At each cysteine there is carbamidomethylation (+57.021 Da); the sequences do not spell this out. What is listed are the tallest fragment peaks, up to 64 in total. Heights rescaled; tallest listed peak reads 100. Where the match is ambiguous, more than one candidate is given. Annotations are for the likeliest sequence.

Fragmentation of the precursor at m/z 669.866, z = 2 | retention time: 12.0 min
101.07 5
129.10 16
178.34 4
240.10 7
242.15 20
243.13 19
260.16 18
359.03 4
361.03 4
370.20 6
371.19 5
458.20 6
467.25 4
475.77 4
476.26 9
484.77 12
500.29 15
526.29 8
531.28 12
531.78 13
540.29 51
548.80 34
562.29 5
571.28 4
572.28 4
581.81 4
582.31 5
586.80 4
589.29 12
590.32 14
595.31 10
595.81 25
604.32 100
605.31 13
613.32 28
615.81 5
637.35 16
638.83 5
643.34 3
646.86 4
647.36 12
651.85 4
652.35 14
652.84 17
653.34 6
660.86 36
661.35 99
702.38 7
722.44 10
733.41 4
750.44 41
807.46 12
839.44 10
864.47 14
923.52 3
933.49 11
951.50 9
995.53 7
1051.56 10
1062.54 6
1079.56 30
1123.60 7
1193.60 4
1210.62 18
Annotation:
immonium Q 101.07
y2-18 242.15
y2-17 243.13
y2 260.16
y3-18 370.20
y3-17 371.19
b9-18^2 467.25
b9^2 476.26
b4 500.29
b10-18^2 531.28
b10-17^2 531.78
b10^2 540.29
y10^2 562.29
y6-18 571.28
y6-17 572.28
y6 589.29
b11-18^2 595.31
b11-17^2 595.81
b11^2 604.32
b5 637.35
prec-18^2 660.86
prec-17^2 661.35
y7 702.38
a6 722.44
b6-17 733.41
b6 750.44
b7 807.46
y8 839.44
b8 864.47
a9 923.52
b9-18 933.49
b9 951.50
y9 995.53
b10-17 1062.54
b10 1079.56
y10 1123.60
y11-17 1193.60
y11 1210.62
Ranking: {"KSQRHLGGSQQL": "99%"}
PTMs: none
Molecular formula: C55H95N21O18
Theoretical neutral mass: 1337.7164 Da
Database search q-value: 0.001
Protein: Semenogelin-1 (SEMG1, P04279)
Residues: 95-106
Protein's organism: Homo sapiens
Measured neutral mass: 1337.717 Da
Residues the ladder does not order: none

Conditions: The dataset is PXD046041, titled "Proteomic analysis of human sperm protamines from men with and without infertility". The origin of the sample is Homo sapiens. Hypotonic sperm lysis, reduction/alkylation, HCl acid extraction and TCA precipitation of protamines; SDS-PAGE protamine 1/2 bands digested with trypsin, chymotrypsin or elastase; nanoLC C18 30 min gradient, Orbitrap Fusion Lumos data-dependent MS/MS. Digested with chymotrypsin. The measurements were made on Orbitrap Fusion Lumos.